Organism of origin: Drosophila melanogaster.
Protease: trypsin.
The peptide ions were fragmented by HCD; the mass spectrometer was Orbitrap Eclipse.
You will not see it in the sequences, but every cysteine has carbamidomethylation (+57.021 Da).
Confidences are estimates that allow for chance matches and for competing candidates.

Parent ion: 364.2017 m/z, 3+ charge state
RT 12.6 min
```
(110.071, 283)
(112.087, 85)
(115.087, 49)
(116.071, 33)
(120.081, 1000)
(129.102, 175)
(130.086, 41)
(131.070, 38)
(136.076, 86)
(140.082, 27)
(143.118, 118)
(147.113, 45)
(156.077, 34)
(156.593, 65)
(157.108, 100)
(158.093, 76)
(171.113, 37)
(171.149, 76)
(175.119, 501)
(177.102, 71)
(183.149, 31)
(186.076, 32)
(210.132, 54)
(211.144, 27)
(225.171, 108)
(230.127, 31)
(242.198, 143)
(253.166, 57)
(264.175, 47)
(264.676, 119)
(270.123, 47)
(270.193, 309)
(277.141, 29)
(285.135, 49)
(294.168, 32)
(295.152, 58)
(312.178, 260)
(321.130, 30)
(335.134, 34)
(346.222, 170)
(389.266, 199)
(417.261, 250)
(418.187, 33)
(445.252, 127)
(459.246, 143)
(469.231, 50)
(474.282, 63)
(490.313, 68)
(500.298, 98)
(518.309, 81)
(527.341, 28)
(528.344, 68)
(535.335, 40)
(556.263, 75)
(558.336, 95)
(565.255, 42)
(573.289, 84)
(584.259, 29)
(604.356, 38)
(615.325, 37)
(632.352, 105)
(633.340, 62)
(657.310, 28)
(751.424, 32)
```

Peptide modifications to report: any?
No modifications to list.

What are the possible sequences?
RLFTNFHR
Assignment confidence: 99%
Other candidates: nothing close

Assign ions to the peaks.
y1 175.119 | y2 312.178 | y2++ 156.593 | y3 459.246 | y3++ 230.127 | y4 573.289 | b2 270.193 | b3 417.261 | b4 518.309 | b5 632.352 | y1-H2O 157.108 | y1-NH3 158.093 | y2-H2O 294.168 | y2-NH3 295.152 | y4-NH3 556.263 | y5-NH3 657.310 | b2-NH3 253.166 | b4-H2O 500.298 | b5-NH3 615.325 | a2 242.198 | a3 389.266 | a4 490.313 | a5 604.356 | int FH 285.135 | Imm-H 110.071 | Imm-R-NH3 112.087 | Imm-F 120.081

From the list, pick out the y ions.
y1, y2, y3 and y4.